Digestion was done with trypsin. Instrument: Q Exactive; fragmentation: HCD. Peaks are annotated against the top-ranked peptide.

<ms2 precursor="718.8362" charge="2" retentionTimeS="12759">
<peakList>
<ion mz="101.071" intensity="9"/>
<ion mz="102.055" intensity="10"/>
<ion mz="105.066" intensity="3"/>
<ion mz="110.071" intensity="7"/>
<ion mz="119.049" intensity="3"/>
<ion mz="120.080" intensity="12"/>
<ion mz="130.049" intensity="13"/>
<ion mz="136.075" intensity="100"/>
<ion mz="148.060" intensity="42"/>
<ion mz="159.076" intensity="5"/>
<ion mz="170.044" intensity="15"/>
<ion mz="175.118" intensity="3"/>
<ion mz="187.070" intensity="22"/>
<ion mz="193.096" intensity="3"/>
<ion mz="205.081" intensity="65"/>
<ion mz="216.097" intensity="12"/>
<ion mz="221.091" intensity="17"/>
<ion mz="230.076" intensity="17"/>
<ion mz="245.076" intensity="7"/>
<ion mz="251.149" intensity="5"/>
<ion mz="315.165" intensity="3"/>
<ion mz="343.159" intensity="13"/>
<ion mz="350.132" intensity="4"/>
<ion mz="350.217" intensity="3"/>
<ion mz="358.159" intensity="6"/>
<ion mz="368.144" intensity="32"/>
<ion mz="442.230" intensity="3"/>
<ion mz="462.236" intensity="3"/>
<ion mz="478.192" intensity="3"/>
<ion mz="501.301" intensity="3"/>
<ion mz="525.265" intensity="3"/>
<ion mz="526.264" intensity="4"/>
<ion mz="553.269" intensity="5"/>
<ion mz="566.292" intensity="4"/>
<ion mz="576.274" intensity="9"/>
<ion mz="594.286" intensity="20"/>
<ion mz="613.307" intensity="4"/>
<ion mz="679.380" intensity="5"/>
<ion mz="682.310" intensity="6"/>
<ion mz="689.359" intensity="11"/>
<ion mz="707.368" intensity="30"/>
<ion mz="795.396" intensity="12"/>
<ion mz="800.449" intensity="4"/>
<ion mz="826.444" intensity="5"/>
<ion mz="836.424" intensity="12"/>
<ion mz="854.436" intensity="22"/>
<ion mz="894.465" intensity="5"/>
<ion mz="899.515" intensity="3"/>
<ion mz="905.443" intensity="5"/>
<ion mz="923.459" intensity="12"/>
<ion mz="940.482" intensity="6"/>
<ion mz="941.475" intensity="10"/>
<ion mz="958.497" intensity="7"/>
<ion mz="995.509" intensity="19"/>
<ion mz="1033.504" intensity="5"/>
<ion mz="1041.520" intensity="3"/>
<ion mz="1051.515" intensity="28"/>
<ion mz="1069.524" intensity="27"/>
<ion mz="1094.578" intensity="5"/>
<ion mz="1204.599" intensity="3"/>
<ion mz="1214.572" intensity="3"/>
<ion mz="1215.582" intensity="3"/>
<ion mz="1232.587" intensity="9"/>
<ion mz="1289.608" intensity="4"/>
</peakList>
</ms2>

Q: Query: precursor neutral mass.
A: Neutral mass: 1435.658 Da; formula: (m/z − 1.00728) × 2.

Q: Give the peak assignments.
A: 148.060 (y1 +E); 205.081 (y2 +G); 368.144 (y3 +Y); 245.076 (b2 +ED); 358.159 (b3 +L); 594.286 (b5 +VH); 707.368 (b6 +L); 854.436 (b7 +F); 941.475 (b8 +S); 1069.524 (b9 +Q); 1232.587 (b10 +Y); 1289.608 (b11 +G); 130.049 (y1-18); 187.070 (y2-18); 350.132 (y3-18); 478.192 (y4-18); 576.274 (b5-18); 689.359 (b6-18); 836.424 (b7-18); 923.459 (b8-18); 462.236 (b8-18^2); 1051.515 (b9-18); 526.264 (b9-18^2); 1214.572 (b10-18); 102.055 (a1); 566.292 (a5); 826.444 (a7); 1204.599 (a10); 193.096 (internal-YG-28); 216.097 (internal-SQ); 221.091 (internal-YG); 251.149 (internal-HL); 350.217 (internal-LVH); 101.071 (Q immonium); 110.071 (H immonium); 120.080 (F immonium); 136.075 (Y immonium); 1215.582 (b10-18 isotope)

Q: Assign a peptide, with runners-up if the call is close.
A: EDLVHLFSQYGE
Match confidence: near certain, 99%